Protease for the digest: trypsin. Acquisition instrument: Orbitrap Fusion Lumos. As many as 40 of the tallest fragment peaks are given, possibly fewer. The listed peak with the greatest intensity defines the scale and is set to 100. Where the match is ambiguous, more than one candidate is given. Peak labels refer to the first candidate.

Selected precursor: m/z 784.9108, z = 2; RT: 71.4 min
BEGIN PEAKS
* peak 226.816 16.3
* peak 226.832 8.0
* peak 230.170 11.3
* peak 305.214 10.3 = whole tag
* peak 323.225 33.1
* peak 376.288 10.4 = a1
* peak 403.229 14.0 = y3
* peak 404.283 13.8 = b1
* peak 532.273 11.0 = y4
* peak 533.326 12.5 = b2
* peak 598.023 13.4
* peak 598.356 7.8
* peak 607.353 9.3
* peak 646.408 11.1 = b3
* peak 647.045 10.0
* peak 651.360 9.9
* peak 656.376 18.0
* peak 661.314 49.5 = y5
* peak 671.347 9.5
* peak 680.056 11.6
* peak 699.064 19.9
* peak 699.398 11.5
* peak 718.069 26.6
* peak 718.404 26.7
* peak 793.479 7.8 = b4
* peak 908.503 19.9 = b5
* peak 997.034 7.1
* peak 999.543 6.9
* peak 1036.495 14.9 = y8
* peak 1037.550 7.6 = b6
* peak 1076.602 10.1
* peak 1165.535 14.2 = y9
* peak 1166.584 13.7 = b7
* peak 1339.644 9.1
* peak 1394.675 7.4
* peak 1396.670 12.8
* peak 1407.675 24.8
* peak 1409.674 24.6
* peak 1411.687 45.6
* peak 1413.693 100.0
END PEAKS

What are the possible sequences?
[TMTpro]-VELFDEEVER [99%]

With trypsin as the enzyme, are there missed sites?
There are none.

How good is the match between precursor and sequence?
The m/z calculates to 784.9100, so the error is +1.0 ppm.